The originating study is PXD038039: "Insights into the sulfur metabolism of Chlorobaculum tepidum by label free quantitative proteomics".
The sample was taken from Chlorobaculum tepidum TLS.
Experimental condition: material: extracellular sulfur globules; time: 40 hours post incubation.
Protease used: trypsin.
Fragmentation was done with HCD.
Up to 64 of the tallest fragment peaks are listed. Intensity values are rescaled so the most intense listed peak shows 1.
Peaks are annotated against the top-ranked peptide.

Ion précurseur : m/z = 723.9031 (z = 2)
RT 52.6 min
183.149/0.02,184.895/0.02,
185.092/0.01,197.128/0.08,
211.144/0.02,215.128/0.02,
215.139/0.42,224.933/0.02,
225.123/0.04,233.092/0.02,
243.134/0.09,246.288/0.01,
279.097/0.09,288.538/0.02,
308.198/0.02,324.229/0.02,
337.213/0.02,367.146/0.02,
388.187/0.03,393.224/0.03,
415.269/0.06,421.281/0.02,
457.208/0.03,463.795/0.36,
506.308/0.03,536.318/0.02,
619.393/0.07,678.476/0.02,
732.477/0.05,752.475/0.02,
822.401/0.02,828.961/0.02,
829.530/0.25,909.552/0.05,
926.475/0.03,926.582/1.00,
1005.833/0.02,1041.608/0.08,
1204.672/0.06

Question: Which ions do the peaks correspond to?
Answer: 393.22 y3 +FAR, 506.31 y4 +L, 619.39 y5 +L, 732.48 y6 +L, 829.53 y7 +P, 415.27 y7²⁺, 926.58 y8 +P, 463.80 y8²⁺, 1041.61 y9 +D, 1204.67 y10 +Y, 243.13 b2 +EI, 909.55 y8-NH3, 225.12 b2-H2O, 388.19 b3-H2O, 215.14 a2, 183.15 int. PL-CO, 211.14 int. PL, 279.10 int. YD, 308.20 int. PPL, 324.23 int. PLL, 421.28 int. PPLL

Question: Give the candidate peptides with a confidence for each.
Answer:
* EIYDPPLLLFAR (confidence 0.99)

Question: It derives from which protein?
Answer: DprA/SMF protein, putative DNA processing factor (dprA, Q8KFR7), residues 126 to 137.

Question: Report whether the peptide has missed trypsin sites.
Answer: Zero.

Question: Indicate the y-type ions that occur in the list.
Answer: y3, y4, y5, y6, y7, y8, y9 and y10.